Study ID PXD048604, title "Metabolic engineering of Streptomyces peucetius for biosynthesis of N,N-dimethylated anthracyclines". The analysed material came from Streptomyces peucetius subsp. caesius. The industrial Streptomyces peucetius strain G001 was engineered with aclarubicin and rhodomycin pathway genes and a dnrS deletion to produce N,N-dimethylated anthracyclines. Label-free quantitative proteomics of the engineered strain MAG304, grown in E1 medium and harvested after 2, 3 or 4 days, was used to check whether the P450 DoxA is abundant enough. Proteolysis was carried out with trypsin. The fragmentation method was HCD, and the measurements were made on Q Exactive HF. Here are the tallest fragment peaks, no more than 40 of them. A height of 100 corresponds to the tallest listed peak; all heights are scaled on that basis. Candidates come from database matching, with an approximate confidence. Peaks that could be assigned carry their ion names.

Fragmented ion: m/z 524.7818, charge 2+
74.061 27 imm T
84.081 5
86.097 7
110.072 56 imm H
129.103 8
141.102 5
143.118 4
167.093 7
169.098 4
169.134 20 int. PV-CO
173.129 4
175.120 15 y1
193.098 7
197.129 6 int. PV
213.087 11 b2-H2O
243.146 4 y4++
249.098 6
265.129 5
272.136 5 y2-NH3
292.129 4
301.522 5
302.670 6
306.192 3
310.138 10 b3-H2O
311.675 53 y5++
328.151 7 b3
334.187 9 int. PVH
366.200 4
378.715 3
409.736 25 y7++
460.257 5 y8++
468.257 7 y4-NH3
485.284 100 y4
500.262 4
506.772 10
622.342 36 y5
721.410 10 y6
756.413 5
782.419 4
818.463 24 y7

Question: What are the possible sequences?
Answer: (+42.01)-STPVHPVNR [0.99]

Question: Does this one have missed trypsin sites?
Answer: No site was missed.